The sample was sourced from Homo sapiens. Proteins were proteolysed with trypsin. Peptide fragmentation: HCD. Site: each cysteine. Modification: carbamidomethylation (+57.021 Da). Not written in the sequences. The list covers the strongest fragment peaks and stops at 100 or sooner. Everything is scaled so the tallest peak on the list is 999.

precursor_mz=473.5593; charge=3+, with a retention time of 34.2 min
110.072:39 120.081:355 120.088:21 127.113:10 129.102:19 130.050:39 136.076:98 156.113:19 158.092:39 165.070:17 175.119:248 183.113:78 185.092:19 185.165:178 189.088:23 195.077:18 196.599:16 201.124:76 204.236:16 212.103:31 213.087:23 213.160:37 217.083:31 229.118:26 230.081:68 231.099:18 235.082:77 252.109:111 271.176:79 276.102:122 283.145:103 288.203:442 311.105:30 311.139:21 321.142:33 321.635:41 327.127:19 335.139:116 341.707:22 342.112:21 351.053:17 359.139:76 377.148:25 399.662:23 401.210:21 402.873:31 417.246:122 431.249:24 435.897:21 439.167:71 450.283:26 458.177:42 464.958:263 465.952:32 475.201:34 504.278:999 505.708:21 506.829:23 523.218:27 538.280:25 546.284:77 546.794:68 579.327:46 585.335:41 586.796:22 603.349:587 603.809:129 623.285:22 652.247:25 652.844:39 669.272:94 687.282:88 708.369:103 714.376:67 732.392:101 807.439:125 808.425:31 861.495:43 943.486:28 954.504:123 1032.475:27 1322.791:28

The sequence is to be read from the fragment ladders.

Precursor m/z = 473.5593, charge = 3+, neutral mass = 1417.656 Da.

The y series goes from the C-terminus, and its starting value is water plus a proton (19.018):
y1 175.119: +156.101 = R
y2 288.203: +113.084 = L/I
y3 417.246: +129.043 = E
y4 504.278: +87.032 = S
y5 603.349: +99.071 = V
y6 732.392: +129.043 = E
How far from the last y ion to MH+? 686.27 = residues not identified by this step

For the b series, read from the N-terminus and start from a proton (1.007):
b2 311.139: +310.132 = a gap consistent with F + Y
b3 458.177: +147.038 = M(+15.99)
b5 687.282: +229.105 = a gap consistent with Q + T

Combined: [310.132 Da]M[Oxidation][229.105 Da]EVSELR. These steps give only the mass of each gap. Each L may be isoleucine.

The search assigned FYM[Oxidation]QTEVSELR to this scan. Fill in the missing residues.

- FY: calculated 310.132, observed 310.132
- QT: calculated 229.106, observed 229.105
Peptide mass: 1417.655 Da (calculated).

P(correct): 99%
Annotation:
ion	m/z
y1+ +R	175.119
y2+ +L	288.203
y3+ +E	417.246
y4+ +S	504.278
y5+ +V	603.349
y6+ +E	732.392
b2+ +FY	311.139
b3+ +M[Oxidation]	458.177
b5+ +QT	687.282
y1-NH3+	158.092
y2-NH3+	271.176
y5-H2O+	585.335
y6-H2O+	714.376
y8-H2O+	943.486
b5-CH4SO+	623.285
b5-H2O+	669.272
a2+	283.145
int(SE-CO)	189.088
int(EV-CO)	201.124
int(TE-H2O)	213.087
int(SE)	217.083
int(EV)	229.118
int(TE)	231.099
int(M[Oxidation]Q)	276.102
int(YM[Oxidation])	311.105
int(M[Oxidation]QT-H2O)	359.139
int(M[Oxidation]QT)	377.148
int(YM[Oxidation]Q)	439.167
F immonium	120.081
Y immonium	136.076